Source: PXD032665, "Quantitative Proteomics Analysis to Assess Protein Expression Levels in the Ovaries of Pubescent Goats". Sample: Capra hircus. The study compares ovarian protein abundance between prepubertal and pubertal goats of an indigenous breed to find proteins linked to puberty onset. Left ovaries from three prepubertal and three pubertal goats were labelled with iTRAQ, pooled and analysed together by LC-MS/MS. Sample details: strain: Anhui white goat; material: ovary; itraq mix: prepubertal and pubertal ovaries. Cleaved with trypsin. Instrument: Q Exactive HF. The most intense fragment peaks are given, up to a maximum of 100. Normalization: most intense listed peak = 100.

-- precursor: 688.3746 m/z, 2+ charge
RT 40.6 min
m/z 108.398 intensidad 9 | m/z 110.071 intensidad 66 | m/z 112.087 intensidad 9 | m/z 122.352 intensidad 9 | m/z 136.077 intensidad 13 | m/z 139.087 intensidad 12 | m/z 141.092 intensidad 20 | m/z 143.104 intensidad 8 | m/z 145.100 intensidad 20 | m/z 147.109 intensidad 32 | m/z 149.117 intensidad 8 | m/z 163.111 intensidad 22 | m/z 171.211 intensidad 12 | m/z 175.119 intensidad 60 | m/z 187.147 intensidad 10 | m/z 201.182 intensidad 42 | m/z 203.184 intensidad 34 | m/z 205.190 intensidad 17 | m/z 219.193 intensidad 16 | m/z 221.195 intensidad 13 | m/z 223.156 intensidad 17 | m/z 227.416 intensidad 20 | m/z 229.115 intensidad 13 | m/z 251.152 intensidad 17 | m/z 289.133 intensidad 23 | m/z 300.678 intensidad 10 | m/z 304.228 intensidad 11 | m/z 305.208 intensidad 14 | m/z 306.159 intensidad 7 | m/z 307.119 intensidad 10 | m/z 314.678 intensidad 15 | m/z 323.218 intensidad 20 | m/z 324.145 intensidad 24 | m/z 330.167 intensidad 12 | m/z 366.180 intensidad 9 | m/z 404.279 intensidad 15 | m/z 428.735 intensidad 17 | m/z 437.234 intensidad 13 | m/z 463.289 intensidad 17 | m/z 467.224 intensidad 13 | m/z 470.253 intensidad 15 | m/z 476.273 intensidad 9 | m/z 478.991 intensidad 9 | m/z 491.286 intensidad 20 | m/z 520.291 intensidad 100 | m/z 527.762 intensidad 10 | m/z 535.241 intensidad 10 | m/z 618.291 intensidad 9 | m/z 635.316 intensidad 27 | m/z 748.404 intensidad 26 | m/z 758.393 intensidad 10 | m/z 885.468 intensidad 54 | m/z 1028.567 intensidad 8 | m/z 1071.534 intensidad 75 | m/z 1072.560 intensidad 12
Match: [iTRAQ8plex]-WHIDTIMR [secure]
Calculated monoisotopic mass: 1374.7385 Da | Backbone bonds with an ion: 6 of 7 | Precursor neutral mass: 1374.735 Da
Fragment annotation: 520.291 is y4, 110.071 is immonium H, 175.119 is y1, 885.468 is y7, 635.316 is y5, 748.404 is y6, 289.133 is y2-NH3, 491.286 is b1, 428.735 is b4 2+, 470.253 is b5-H2O 2+, 467.224 is int. HIDT, 330.167 is int. IDT, 112.087 is immonium R-NH3, 366.180 is int. HID, 618.291 is y5-NH3, 306.159 is y2